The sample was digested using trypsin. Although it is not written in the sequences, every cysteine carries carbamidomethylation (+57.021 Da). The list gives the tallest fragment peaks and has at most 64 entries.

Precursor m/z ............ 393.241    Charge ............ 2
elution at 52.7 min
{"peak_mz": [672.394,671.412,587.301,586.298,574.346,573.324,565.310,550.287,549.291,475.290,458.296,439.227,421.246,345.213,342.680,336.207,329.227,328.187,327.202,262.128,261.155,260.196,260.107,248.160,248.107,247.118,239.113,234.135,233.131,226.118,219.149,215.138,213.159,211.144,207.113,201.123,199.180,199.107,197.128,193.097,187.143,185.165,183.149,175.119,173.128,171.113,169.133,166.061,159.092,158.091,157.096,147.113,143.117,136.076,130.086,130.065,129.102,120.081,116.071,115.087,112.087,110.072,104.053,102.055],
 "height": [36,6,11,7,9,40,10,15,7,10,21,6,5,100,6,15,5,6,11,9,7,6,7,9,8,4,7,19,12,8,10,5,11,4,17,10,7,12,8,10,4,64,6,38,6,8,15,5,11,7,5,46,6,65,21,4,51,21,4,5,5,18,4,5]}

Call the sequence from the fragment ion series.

Precursor m/z 393.241, charge 2+, neutral mass 784.467 Da.

We read the y series from the C-terminus, starting from water plus a proton (19.018):
y1 147.113: +128.095 = K
y2 248.160: +101.047 = T
y3 345.213: +97.053 = P
y4 458.296: +113.083 = L/I
y5 573.324: +115.028 = D
y6 672.394: +99.070 = V
The gap from the last y ion to the whole peptide (MH+) is 113.08, which corresponds to L/I

b-ion series, N-terminus onward, starting at 1.007 (a proton):
b2 213.159: +212.152 = a gap that fits L/I + V (order open)
b3 328.187: +115.028 = D

The peptide in the match is IVDIPTK, at 784.469 Da by calculation. Note that the steps do not separate L from I.

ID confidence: 99%
Fragment assignments: 129.102 y1-H2O; 130.086 y1-NH3; 147.113 y1; 185.165 a2; 213.159 b2; 248.160 y2; 327.202 y3-H2O; 328.187 b3; 345.213 y3; 458.296 y4; 573.324 y5; 672.394 y6